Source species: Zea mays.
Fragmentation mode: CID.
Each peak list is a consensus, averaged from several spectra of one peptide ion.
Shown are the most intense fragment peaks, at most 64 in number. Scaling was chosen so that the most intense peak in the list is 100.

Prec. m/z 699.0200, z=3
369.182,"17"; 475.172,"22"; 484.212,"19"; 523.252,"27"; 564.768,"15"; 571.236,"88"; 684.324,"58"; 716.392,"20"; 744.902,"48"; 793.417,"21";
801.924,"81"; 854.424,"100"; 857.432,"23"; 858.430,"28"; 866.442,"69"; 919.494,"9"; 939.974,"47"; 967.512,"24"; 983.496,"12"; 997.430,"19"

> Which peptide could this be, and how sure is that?
ESFENGTLHLIGLLSDGGVH, almost certain

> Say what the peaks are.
{"369.18": "y4", "484.21": "y5", "571.24": "y6", "684.32": "y7", "854.42": "y9", "967.51": "y10", "716.39": "y14^2", "744.90": "y15^2", "801.92": "y16^2", "866.44": "y17^2", "939.97": "y18^2", "983.50": "y19^2", "564.77": "b10^2", "793.42": "y16-NH3^2", "857.43": "y17-H2O^2", "475.17": "b4-H2O", "997.43": "b9-H2O"}

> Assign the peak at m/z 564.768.
The annotation at m/z 564.768 is b10^2, which stands for the first 10 residues (ESFENGTLHL), charge 2+.

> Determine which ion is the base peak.
The annotation at m/z 854.424 is y9, which stands for the last 9 residues (GLLSDGGVH), charge 1+.

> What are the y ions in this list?
y4, y5, y6, y7, y9, y10, y14, y15, y16, y17, y18 and y19.

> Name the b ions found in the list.
b10.